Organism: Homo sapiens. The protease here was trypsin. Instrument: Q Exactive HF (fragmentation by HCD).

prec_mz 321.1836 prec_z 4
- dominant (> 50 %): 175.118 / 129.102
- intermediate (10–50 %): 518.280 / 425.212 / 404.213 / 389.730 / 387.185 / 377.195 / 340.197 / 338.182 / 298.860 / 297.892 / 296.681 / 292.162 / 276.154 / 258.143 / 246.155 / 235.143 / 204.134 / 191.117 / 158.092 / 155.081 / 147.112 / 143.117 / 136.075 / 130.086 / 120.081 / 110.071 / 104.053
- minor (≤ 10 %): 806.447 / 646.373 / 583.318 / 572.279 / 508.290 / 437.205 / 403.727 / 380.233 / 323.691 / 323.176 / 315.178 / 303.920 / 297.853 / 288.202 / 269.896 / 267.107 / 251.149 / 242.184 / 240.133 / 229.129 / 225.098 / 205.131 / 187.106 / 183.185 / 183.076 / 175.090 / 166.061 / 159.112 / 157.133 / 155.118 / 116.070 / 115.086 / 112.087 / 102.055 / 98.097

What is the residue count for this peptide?
The peptide has 12 residues.

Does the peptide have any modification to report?
Negative.

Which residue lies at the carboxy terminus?
Arginine, written R.

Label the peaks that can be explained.
175.118 → y1
246.155 → y2
377.195 → y3
646.373 → y6
323.691 → y6++
187.106 → b2
806.447 → b8
403.727 → b8++
158.092 → y1-NH3
229.129 → y2-NH3
315.178 → y6-NH3++
338.182 → b7-H2O++
159.112 → a2
240.133 → int SGL-H2O
258.143 → int SGL
104.053 → imm. M
110.071 → imm. H
112.087 → imm. R-NH3

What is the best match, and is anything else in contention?
VSHKPSGLVMAR (confident, 99%)

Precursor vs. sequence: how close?
The calculated value is m/z 321.1829, and the resulting error is +2.3 ppm.

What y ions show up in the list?
y1, y2, y3 and y6.

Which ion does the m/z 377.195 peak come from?
m/z 377.195 is labelled y3, which refers to the last 3 residues (MAR), charge 1+.

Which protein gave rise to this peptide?
Dual specificity mitogen-activated protein kinase kinase 1 (MAP2K1, Q02750), residues 85 to 96.